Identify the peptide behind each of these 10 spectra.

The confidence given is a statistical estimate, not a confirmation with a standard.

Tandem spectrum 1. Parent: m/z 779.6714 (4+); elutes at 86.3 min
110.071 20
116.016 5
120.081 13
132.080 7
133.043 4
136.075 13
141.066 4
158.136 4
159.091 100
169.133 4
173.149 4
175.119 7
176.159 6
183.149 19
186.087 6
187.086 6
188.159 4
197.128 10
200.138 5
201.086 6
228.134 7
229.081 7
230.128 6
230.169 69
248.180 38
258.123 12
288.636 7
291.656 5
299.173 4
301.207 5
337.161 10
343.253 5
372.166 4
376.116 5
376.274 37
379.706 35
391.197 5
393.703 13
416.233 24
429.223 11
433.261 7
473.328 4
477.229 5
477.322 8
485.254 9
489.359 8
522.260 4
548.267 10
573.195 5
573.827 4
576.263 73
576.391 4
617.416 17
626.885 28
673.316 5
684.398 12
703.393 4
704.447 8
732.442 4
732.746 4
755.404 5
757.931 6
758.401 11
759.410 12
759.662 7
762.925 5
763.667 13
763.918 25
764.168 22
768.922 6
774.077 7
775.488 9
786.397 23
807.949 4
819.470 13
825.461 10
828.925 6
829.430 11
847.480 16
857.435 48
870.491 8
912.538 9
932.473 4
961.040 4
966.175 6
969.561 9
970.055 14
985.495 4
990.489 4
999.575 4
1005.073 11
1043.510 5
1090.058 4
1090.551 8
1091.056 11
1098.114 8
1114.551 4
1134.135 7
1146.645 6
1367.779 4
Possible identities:
1. [TMT6plex]-ADC[Carbamidomethyl]PIAWANLM[Oxidation]LFDYK[TMT6plex]DQLK[TMT6plex] (0.90)
Fragment ions: 120.081 is imm F, 133.043 is imm C(cam), 136.075 is imm Y, 159.091 is imm W, 230.169 is intact tag, 301.207 is b1, 372.166 is int(WAN), 376.274 is y1, 416.233 is b2, 489.359 is y2, 548.267 is a3, 576.263 is b3, 617.416 is y3, 626.885 is y6^2, 673.316 is b4, 684.398 is y7^2, 732.442 is y4, 757.931 is y8^2, 758.401 is a5, 763.667 is precursor-CH4SO^4, 763.918 is precursor-CH4SO^4 isotope, 764.168 is precursor-CH4SO^4 2nd isotope, 786.397 is b5, 857.435 is b6, 1043.510 is b7, 1114.551 is b8, 1367.779 is y7

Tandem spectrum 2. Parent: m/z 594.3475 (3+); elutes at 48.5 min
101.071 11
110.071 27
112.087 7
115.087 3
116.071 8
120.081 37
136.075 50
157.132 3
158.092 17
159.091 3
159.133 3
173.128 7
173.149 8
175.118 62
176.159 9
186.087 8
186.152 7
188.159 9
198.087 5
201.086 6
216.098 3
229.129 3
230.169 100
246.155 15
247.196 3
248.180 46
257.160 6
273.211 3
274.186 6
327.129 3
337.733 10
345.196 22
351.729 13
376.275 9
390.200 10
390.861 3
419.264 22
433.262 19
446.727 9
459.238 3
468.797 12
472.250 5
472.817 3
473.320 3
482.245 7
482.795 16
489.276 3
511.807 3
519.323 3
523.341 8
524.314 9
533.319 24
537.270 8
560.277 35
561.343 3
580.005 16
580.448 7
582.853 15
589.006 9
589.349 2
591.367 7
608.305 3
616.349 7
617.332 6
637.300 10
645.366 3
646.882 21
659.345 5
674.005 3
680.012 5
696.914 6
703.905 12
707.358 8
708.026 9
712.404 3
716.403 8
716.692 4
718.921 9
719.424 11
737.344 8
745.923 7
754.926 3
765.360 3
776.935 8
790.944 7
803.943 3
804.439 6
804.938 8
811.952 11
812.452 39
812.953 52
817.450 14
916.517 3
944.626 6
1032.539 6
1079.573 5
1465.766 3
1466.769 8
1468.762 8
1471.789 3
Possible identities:
1. [TMT6plex]-DK[TMT6plex]YVTVQNTVR (0.99)
Fragment ions: 101.071 is imm Q, 112.087 is imm R-NH3, 136.075 is imm Y, 158.092 is y1-NH3, 175.118 is y1, 230.169 is intact tag, 257.160 is y2-NH3, 274.186 is y2, 345.196 is b1, 351.729 is b2^2, 433.262 is b3^2, 472.250 is y4-NH3, 482.795 is b4^2, 489.276 is y4, 524.314 is b5-H2O^2, 533.319 is b5^2, 582.853 is b6^2, 617.332 is y5, 646.882 is b7^2, 703.905 is b8^2, 716.403 is y6, 718.921 is y10^2, 719.424 is y10^2 isotope, 817.450 is y7, 916.517 is y8, 1079.573 is y9

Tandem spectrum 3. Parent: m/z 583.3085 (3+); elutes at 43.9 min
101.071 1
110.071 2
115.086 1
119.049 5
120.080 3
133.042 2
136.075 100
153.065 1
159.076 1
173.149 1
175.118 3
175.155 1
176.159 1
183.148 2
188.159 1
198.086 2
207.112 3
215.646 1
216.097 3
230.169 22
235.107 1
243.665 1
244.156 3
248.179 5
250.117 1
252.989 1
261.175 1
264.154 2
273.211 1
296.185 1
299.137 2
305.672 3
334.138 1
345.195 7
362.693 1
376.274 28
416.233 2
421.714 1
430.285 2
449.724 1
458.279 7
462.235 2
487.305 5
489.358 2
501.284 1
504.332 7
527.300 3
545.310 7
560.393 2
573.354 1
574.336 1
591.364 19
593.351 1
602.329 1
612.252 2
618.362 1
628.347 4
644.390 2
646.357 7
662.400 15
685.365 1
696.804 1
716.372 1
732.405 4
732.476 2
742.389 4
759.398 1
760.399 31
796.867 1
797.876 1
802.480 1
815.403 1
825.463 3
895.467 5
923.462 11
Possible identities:
1. [TMT6plex]-DISTNYYASQK[TMT6plex] (0.99)
Fragment ions: 101.071 is imm Q, 136.075 is imm Y, 159.076 is int(AS), 198.086 is int(TN-H2O), 207.112 is int(YA-CO), 216.097 is int(TN), 230.169 is intact tag, 235.107 is int(YA), 244.156 is y2-NH3^2, 296.185 is y3^2, 345.195 is b1, 376.274 is y1, 430.285 is a2, 458.279 is b2, 487.305 is y2-NH3, 504.332 is y2, 527.300 is b3-H2O, 545.310 is b3, 573.354 is y3-H2O, 574.336 is y3-NH3, 591.364 is y3, 618.362 is a4, 628.347 is b4-H2O, 644.390 is y4-H2O, 646.357 is b4, 662.400 is y4, 732.405 is a5, 742.389 is b5-H2O, 760.399 is b5, 825.463 is y5, 895.467 is a6, 923.462 is b6

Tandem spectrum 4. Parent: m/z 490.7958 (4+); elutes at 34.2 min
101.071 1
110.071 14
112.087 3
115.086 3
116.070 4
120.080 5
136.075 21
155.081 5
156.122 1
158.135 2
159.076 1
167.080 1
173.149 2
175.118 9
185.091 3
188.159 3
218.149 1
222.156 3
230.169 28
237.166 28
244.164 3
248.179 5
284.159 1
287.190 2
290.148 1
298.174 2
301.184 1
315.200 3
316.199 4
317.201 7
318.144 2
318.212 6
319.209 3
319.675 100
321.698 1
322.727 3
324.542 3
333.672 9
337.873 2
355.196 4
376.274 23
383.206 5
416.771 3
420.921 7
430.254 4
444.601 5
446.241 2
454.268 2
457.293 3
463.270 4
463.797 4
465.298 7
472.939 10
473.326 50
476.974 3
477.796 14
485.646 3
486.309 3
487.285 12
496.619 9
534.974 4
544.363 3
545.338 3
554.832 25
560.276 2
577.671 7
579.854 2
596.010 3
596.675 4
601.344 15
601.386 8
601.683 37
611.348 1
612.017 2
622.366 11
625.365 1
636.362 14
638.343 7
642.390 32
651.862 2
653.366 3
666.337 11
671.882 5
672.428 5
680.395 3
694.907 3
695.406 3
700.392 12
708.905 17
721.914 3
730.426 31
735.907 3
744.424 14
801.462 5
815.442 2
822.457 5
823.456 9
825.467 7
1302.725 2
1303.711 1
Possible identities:
1. [TMT6plex]-GK[TMT6plex]GNRPGYAGAPK[TMT6plex] (0.99)
Fragment ions: 112.087 is imm R-NH3, 136.075 is imm Y, 230.169 is intact tag, 237.166 is y2^2, 287.190 is b1, 318.144 is int(PGY), 322.727 is b2^2, 324.542 is b5^3, 376.274 is y1, 430.254 is b8^3, 472.939 is b10^3, 473.326 is y2, 477.796 is b5-NH3^2, 486.309 is b5^2, 496.619 is b11^3, 544.363 is y3, 554.832 is b7-NH3^2, 601.386 is y4, 636.362 is b8-NH3^2, 671.882 is b9-NH3^2, 680.395 is b9^2, 700.392 is b10-NH3^2, 708.905 is b10^2, 735.907 is b11-NH3^2, 744.424 is b11^2

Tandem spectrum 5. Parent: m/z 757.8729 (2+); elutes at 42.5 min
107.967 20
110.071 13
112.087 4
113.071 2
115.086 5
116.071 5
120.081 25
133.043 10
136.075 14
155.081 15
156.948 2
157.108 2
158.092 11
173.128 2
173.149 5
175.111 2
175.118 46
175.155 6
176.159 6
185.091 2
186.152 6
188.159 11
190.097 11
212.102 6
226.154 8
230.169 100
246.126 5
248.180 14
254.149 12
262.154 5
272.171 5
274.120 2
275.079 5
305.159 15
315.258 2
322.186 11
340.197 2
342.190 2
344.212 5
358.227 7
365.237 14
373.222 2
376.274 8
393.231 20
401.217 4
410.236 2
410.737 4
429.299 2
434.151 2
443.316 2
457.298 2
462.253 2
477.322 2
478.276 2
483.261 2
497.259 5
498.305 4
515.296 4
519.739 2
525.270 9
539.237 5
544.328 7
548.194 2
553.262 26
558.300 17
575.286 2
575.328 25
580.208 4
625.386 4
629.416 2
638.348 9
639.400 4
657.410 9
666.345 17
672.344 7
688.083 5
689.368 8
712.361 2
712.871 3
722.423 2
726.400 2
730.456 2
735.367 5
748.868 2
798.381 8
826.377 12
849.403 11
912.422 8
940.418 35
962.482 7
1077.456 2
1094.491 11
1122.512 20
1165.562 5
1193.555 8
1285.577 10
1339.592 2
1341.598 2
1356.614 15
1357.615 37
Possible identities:
1. [TMT6plex]-YC[Carbamidomethyl]LC[Carbamidomethyl]NPGVFR (0.99)
Fragment ions: 112.087 is imm R-NH3, 120.081 is imm F, 133.043 is imm C(cam), 136.075 is imm Y, 155.081 is int(PG), 157.108 is y1-H2O, 158.092 is y1-NH3, 175.118 is y1, 212.102 is int(NP), 230.169 is intact tag, 246.126 is int(C[Carbamidomethyl]L-CO), 254.149 is int(PGV), 274.120 is int(C[Carbamidomethyl]L), 275.079 is int(C[Carbamidomethyl]N), 305.159 is y2-NH3, 322.186 is y2, 365.237 is a1, 393.231 is b1, 401.217 is int(PGVF), 434.151 is int(C[Carbamidomethyl]LC[Carbamidomethyl]), 478.276 is y4, 525.270 is a2, 548.194 is int(C[Carbamidomethyl]LC[Carbamidomethyl]N), 553.262 is b2, 558.300 is y5-NH3, 575.328 is y5, 638.348 is a3, 666.345 is b3, 672.344 is y6-NH3, 689.368 is y6, 748.868 is precursor-H2O^2, 798.381 is a4, 826.377 is b4, 849.403 is y7, 912.422 is a5, 940.418 is b5, 962.482 is y8, 1077.456 is b7-NH3, 1094.491 is b7, 1122.512 is y9, 1165.562 is a8, 1193.555 is b8

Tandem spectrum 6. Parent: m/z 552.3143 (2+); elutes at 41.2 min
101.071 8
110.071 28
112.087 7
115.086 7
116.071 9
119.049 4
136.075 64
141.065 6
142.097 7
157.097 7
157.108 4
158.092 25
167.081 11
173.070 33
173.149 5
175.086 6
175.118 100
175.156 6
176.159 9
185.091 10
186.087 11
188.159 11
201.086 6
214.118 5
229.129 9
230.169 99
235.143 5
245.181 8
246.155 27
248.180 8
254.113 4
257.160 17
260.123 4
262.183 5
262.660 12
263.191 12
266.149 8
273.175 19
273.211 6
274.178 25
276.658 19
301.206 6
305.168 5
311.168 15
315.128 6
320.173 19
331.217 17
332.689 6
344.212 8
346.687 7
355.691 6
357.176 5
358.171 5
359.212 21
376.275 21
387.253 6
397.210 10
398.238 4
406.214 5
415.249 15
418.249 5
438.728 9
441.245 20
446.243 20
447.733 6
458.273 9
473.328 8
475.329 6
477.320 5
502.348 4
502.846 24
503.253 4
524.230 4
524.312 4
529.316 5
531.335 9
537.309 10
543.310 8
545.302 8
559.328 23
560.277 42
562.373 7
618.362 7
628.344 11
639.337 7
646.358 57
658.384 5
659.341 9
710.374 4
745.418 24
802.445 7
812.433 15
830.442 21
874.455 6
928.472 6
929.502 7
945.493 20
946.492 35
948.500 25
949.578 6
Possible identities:
1. [TMT6plex]-ESLSPSVR (0.98)
Fragment ions: 112.087 is imm R-NH3, 157.108 is y1-H2O, 158.092 is y1-NH3, 175.118 is y1, 230.169 is intact tag, 257.160 is y2-NH3, 331.217 is a1, 359.212 is b1, 418.249 is a2, 441.245 is y4-NH3, 446.243 is b2, 458.273 is y4, 531.335 is a3, 543.310 is precursor-H2O^2, 545.302 is y5, 559.328 is b3, 618.362 is a4, 628.344 is b4-H2O, 646.358 is b4, 658.384 is y6, 745.418 is y7, 802.445 is a6, 812.433 is b6-H2O, 830.442 is b6, 929.502 is b7

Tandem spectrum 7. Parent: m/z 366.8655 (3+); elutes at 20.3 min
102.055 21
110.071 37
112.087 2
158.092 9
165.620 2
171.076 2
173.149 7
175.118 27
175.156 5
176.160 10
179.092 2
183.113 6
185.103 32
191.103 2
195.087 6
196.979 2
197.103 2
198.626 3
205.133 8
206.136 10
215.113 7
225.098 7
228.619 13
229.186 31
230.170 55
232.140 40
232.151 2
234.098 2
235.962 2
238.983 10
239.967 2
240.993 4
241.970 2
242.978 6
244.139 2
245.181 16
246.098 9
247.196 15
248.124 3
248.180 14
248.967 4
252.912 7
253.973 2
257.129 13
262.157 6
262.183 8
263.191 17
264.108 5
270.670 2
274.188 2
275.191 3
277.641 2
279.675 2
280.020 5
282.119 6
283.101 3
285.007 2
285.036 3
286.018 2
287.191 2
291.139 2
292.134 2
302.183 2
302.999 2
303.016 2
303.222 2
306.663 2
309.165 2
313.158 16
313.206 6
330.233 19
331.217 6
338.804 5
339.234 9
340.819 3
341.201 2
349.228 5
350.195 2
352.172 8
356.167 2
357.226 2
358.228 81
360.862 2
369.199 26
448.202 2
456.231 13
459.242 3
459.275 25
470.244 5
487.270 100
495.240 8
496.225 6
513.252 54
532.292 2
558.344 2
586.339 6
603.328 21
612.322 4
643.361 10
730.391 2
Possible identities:
1. [TMT6plex]-QEVGSHGR (0.99)
Fragment ions: 102.055 is imm E, 110.071 is imm H, 112.087 is imm R-NH3, 158.092 is y1-NH3, 175.118 is y1, 185.103 is y3^2, 195.087 is int(HG), 197.103 is int(SH-CO), 215.113 is y2-NH3, 225.098 is int(SH), 228.619 is y4^2, 230.170 is intact tag, 232.140 is y2, 248.124 is y5-H2O^2, 257.129 is y5^2, 264.108 is int(GSH-H2O), 282.119 is int(GSH), 306.663 is y6^2, 330.233 is a1, 352.172 is y3-NH3, 358.228 is b1, 360.862 is precursor-H2O^3, 369.199 is y3, 456.231 is y4, 459.275 is a2, 470.244 is b2-NH3, 487.270 is b2, 495.240 is y5-H2O, 496.225 is y5-NH3, 513.252 is y5, 558.344 is a3, 586.339 is b3, 612.322 is y6, 643.361 is b4, 730.391 is b5

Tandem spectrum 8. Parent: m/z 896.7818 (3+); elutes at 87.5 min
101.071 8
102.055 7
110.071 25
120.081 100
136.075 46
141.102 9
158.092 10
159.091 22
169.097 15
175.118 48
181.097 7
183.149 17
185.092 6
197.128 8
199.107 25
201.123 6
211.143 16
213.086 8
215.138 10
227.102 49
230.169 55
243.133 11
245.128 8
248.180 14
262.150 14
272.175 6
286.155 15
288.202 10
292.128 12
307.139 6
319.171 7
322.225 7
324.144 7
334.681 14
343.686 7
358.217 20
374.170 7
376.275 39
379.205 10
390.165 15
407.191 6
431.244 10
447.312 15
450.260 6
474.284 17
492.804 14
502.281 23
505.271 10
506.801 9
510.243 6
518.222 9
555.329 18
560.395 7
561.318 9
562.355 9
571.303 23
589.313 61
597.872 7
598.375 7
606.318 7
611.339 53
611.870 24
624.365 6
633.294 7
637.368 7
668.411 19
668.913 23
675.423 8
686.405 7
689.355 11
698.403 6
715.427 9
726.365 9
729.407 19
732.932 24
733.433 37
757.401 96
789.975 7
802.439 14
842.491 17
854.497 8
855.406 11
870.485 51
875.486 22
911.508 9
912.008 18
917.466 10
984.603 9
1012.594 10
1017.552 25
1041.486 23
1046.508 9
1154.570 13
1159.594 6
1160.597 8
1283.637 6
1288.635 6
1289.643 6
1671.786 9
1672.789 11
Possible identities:
1. [TMT6plex]-SNASPAIFPEYQLWEDHWIR (0.99)
Fragment ions: 101.071 is imm Q, 102.055 is imm E, 110.071 is imm H, 120.081 is imm F, 136.075 is imm Y, 141.102 is int(PA-CO), 158.092 is y1-NH3, 159.091 is imm W, 169.097 is int(PA), 175.118 is y1, 185.092 is int(SP), 199.107 is int(PE-CO), 227.102 is int(PE), 230.169 is intact tag, 245.128 is int(FP), 288.202 is y2, 292.128 is int(YQ), 324.144 is int(HW), 374.170 is int(FPE), 390.165 is int(PEY), 431.244 is b2, 474.284 is y3, 502.281 is b3, 518.222 is int(PEYQ), 561.318 is a4, 571.303 is b4-H2O, 589.313 is b4, 611.339 is y4, 726.365 is y5, 729.407 is a6, 757.401 is b6, 842.491 is a7, 855.406 is y6, 870.485 is b7, 1017.552 is b8, 1041.486 is y7, 1154.570 is y8, 1671.786 is y12, 1672.789 is y12 isotope

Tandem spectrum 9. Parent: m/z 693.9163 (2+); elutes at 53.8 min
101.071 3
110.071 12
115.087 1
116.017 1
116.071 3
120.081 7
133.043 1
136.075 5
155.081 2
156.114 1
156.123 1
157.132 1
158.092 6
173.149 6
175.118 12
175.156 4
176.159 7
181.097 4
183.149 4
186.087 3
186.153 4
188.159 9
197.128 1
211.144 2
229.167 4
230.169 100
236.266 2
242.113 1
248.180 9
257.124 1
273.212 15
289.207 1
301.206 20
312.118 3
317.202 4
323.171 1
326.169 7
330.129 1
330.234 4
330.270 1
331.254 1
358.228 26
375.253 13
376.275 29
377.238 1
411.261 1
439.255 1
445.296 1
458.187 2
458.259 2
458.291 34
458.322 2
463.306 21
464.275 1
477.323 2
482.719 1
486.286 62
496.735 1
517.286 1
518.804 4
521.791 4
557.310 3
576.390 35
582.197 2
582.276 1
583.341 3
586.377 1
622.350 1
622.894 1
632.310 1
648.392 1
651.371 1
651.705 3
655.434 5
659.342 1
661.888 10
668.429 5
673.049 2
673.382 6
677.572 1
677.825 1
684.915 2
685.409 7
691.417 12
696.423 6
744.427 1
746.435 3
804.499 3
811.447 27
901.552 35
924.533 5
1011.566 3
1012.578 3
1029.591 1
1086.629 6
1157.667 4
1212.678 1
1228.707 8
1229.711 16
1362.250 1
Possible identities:
1. [TMT6plex]-AGQPIDLSK[TMT6plex] (0.99)
Fragment ions: 101.071 is imm Q, 158.092 is int(GQ-CO), 183.149 is int(PI-CO), 186.087 is int(GQ), 211.144 is int(PI), 230.169 is intact tag, 273.212 is a1, 301.206 is b1, 326.169 is int(PID), 330.234 is a2, 358.228 is b2, 376.275 is y1, 439.255 is int(PIDL), 445.296 is y2-H2O, 458.291 is a3, 463.306 is y2, 486.286 is b3, 576.390 is y3, 583.341 is b4, 668.429 is a5, 684.915 is precursor-H2O^2, 685.409 is precursor-NH3^2, 691.417 is y4, 696.423 is b5, 804.499 is y5, 811.447 is b6, 901.552 is y6, 924.533 is b7, 1011.566 is b8, 1012.578 is y7-NH3, 1086.629 is y8

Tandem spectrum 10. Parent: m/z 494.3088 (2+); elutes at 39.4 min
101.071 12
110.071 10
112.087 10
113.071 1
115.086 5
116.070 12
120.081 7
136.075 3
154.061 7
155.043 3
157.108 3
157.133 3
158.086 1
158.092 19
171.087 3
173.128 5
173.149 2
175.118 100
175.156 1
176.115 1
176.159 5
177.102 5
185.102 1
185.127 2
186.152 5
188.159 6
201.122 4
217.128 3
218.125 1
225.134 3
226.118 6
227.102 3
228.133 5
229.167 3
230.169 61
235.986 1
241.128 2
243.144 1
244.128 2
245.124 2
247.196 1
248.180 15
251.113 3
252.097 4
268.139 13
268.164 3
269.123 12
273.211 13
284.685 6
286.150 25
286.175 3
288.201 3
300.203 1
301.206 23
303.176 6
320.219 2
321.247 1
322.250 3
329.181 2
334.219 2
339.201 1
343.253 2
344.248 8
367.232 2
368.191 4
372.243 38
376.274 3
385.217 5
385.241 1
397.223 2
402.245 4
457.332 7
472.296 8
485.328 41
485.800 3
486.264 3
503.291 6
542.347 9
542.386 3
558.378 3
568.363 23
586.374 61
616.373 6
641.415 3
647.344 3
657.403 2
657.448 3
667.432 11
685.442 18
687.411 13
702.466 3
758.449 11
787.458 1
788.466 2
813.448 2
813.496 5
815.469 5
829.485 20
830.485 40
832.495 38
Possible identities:
1. [TMT6plex]-AAITVQR (0.99)
Fragment ions: 101.071 is imm Q, 112.087 is imm R-NH3, 157.108 is y1-H2O, 157.133 is int(AI-CO), 158.092 is y1-NH3, 173.128 is int(TV-CO), 175.118 is y1, 185.127 is int(AI), 201.122 is int(TV), 228.133 is int(VQ), 230.169 is intact tag, 243.144 is y4-H2O^2, 268.164 is int(AIT-H2O), 273.211 is a1, 286.150 is y2-NH3, 286.175 is int(AIT), 301.206 is b1, 303.176 is y2, 329.181 is int(TVQ), 344.248 is a2, 372.243 is b2, 385.217 is y3-NH3, 385.241 is int(AITV), 402.245 is y3, 457.332 is a3, 485.328 is b3, 485.800 is precursor-NH3^2, 486.264 is y4-NH3, 503.291 is y4, 558.378 is a4, 568.363 is b4-H2O, 586.374 is b4, 616.373 is y5, 657.448 is a5, 667.432 is b5-H2O, 685.442 is b5, 687.411 is y6, 813.496 is b6

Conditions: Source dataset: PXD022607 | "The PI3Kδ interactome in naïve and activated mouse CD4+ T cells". The sample analysed here came from Mus musculus. Sample details: material: CD4+ T cell blasts; extract: streptavidin affinity purification; mixed: p110δ-AviTag vs control pull-down, unstimulated vs TCR-stimulated. Cleavage enzyme: trypsin. Peptides were fragmented with HCD and the spectra were recorded on Q Exactive Plus.